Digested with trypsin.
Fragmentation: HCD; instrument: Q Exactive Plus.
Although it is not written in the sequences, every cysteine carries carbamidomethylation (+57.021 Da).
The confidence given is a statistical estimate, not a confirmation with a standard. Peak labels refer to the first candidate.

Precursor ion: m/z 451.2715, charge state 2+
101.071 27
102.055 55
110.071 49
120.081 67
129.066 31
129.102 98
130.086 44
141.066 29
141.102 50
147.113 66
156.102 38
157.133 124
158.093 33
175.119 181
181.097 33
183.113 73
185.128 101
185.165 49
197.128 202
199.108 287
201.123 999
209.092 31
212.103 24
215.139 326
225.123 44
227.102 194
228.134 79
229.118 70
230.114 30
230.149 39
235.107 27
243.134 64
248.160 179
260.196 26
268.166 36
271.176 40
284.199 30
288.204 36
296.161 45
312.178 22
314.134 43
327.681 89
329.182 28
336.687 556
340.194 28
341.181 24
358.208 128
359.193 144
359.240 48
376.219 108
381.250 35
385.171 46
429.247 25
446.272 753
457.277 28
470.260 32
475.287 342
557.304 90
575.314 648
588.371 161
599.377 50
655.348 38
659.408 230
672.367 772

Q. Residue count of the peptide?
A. Peptide length = 8 residues.

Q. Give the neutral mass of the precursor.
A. Computed: 900.528 Da. Method: (m/z − 1.00728) × 2.

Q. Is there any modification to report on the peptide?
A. No.

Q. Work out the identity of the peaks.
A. 147.11 -> y1 +K; 248.16 -> y2 +T; 376.22 -> y3 +Q; 475.29 -> y4 +V; 588.37 -> y5 +L; 659.41 -> y6 +A; 243.13 -> b2 +EL; 129.10 -> y1-18; 130.09 -> y1-17; 230.15 -> y2-18; 358.21 -> y3-18; 359.19 -> y3-17; 457.28 -> y4-18; 225.12 -> b2-18; 296.16 -> b3-18; 102.06 -> a1; 215.14 -> a2; 284.20 -> internal ALV; 329.18 -> internal VQT; 101.07 -> imm Q

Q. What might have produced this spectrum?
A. ELALVQTK (99%)

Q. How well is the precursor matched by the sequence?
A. Calc. m/z 451.2713, error +0.5 ppm.

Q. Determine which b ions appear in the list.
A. b2.